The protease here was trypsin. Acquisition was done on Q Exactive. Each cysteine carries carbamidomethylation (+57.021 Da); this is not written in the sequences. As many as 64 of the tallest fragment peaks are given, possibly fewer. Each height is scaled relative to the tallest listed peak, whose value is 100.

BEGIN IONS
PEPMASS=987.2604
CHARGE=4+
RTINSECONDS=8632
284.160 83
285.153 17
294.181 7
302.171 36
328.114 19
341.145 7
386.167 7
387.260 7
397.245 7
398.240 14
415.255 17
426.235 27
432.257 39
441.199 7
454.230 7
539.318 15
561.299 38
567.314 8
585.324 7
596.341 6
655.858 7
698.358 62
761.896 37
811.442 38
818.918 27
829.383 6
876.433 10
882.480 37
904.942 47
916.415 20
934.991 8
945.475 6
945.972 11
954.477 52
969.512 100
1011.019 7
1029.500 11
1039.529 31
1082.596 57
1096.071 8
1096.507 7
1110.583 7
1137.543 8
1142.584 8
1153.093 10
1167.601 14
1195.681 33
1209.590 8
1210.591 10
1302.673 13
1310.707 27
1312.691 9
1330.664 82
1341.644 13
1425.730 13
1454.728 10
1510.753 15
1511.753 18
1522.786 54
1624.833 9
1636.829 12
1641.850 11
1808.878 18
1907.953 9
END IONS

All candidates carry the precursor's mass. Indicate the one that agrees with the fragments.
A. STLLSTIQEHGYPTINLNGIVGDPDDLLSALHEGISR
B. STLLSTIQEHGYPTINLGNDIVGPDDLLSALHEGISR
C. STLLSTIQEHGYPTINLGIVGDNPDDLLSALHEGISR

Option: C; peptide: STLLSTIQEHGYPTINLGIVGDNPDDLLSALHEGISR. Totals of matched b and y ions: 24 for A, 25 for B and 32 for C.

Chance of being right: 0.99
Annotated peaks:
284.160  b3-H2O+
285.153  int. NLG
302.171  b3+
328.114  int. PDD
386.167  int. VGDN
387.260  a4+
397.245  b4-H2O+
398.240  int. INLG
415.255  b4+
426.235  int. PTIN
432.257  y4+
441.199  int. PDDL
539.318  int. PTINL
561.299  y5+
585.324  b6-H2O+
596.341  int. PTINLG
655.858  y12++
698.358  y6+
761.896  y14++
811.442  y7+
818.918  y15++
876.433  y16++
882.480  y8+
904.942  y17++
934.991  b17++
945.475  y18-H2O++
945.972  y18-NH3++
954.477  y18++
969.512  y9+
1011.019  y19++
1039.529  y20++
1082.596  y10+
1096.071  y21++
1110.583  b10+
1153.093  y22++
1167.601  b11+
1195.681  y11+
1302.673  a12+
1310.707  y12+
1330.664  b12+
1425.730  y13+
1510.753  b14-H2O+
1511.753  b14-H2O+ isotope
1522.786  y14+
1624.833  b31++
1636.829  y15+
1641.850  b15+
1808.878  y17+
1907.953  y18+